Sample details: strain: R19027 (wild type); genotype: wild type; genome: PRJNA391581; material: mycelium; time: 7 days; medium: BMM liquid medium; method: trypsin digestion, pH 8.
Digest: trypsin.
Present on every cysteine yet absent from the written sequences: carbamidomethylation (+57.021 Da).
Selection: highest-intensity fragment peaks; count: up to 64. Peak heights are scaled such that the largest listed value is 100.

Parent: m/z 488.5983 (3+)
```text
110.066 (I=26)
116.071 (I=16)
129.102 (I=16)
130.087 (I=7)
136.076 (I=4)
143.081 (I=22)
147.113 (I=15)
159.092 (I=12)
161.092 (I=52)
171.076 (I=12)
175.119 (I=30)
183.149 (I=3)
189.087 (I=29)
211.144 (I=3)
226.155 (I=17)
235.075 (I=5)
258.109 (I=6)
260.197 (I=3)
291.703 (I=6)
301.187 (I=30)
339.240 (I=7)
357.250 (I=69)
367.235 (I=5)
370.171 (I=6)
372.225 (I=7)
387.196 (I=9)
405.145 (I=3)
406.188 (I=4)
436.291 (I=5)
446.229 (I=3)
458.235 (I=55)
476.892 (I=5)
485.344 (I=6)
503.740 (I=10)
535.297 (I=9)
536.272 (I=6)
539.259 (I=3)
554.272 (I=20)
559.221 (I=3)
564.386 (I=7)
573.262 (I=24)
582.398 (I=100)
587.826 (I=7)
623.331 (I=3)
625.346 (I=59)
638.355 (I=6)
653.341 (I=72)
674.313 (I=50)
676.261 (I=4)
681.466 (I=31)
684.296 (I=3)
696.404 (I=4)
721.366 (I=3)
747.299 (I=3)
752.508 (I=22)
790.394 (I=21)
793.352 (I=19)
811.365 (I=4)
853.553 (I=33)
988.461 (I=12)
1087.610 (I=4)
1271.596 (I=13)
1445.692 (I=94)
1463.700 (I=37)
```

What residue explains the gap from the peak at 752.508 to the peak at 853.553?
Taking the difference yields 101.045, in agreement with threonine (T), residue mass 101.048.

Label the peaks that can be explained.
129.102 → y1-18
130.087 → y1-17
147.113 → y1
161.092 → a2
171.076 → b2-18
189.087 → b2
260.197 → y2
291.703 → y5^2
339.240 → y3-18
357.250 → y3
436.291 → internal PKPL
485.344 → y4
554.272 → b11^2
582.398 → y5
587.826 → y11^2
638.355 → y12^2
681.466 → y6
752.508 → y7
853.553 → y8
1087.610 → y10

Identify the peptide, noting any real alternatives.
  TSTSSM(ox)TAVPKPLK: very strong, 99%
Probably co-isolated: RYFSVHTDAPDR [z=3] - y1 175.119, y3 387.196, y4 458.235, y5 573.262, b5 653.341, y6 674.313, y7 811.365